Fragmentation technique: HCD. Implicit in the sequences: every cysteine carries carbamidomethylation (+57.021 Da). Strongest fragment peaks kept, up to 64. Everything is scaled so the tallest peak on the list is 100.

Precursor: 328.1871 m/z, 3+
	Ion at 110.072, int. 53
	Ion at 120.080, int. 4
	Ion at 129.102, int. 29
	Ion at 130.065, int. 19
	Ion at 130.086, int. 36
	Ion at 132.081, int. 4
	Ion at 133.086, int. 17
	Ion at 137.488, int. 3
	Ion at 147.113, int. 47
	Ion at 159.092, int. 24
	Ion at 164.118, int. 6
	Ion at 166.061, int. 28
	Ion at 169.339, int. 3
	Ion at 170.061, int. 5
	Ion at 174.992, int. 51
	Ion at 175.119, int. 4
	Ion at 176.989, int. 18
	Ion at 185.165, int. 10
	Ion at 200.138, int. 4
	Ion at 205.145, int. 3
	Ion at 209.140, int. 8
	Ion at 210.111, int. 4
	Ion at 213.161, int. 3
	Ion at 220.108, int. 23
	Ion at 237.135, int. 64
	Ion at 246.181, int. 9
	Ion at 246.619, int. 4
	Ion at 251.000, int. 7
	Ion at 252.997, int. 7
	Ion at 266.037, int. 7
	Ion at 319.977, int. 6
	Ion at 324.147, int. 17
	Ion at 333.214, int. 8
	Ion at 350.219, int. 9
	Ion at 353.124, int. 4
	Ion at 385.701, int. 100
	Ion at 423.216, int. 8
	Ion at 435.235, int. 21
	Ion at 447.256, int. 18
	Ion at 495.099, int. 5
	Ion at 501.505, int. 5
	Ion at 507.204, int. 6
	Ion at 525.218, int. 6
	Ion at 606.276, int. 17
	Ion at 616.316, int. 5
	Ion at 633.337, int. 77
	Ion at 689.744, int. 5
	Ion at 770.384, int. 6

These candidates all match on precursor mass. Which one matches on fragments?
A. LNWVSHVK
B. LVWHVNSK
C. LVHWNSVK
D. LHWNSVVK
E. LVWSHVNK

Choose C, LVHWNSVK. Matched b and y ions stand at 3 for A, 6 for B, 9 for C, 3 for D and 5 for E.

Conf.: 99%
Labelled peaks:
* 110.072 = imm. H
* 129.102 = y1-H2O
* 130.086 = y1-NH3
* 147.113 = y1
* 159.092 = imm. W
* 185.165 = a2
* 209.140 = int(VH-CO)
* 213.161 = b2
* 237.135 = int(VH)
* 246.181 = y2
* 324.147 = int(HW)
* 333.214 = y3
* 350.219 = b3
* 385.701 = y6++
* 423.216 = int(VHW)
* 435.235 = y7++
* 447.256 = y4
* 525.218 = int(HWNS)
* 633.337 = y5